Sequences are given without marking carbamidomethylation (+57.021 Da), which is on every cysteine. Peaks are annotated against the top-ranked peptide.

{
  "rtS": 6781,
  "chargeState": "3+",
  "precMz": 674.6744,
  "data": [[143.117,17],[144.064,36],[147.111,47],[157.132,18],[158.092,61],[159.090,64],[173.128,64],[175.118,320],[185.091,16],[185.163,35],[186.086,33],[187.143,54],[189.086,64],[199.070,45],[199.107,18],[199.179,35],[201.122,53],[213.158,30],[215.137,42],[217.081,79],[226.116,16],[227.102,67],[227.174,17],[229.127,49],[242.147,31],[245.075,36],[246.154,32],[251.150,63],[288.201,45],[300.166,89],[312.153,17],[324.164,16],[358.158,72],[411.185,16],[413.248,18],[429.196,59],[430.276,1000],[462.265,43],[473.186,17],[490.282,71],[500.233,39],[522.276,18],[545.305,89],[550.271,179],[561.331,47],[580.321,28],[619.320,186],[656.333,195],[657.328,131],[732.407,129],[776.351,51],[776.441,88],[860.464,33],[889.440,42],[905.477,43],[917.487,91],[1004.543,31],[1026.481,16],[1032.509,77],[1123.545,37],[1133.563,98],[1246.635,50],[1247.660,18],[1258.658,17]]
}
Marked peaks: y1 = 175.12, y5 = 619.32, b5 = 550.27, y6 = 732.41, y10 = 1133.56, y8 = 917.49, y9 = 1032.51, y4 = 490.28, b2 = 251.15, y1-NH3 = 158.09, y11 = 1246.64, y2 = 288.20, b8 = 889.44, y7 = 860.46, a5 = 522.28, b6^2+ = 324.16
Ranked matches: {"IHNANPELTDGQIQ(deam)AMLR": "confident, 99%"}
PTMs: deamidation on Q14; Elemental formula: C85H140N26O29S; Theoretical neutral mass: 2021.0000 Da; Error: +0.7 ppm; Precursor neutral mass: 2021.001 Da; Order taken from the database: I1-H2, N3-N5, A15-M16

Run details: Material from Mus musculus was analysed. Sample details: treatment: proximity labeling with Lamp1 bait. The digest was prepared with trypsin. Acquisition details: instrument Q Exactive, fragmentation HCD.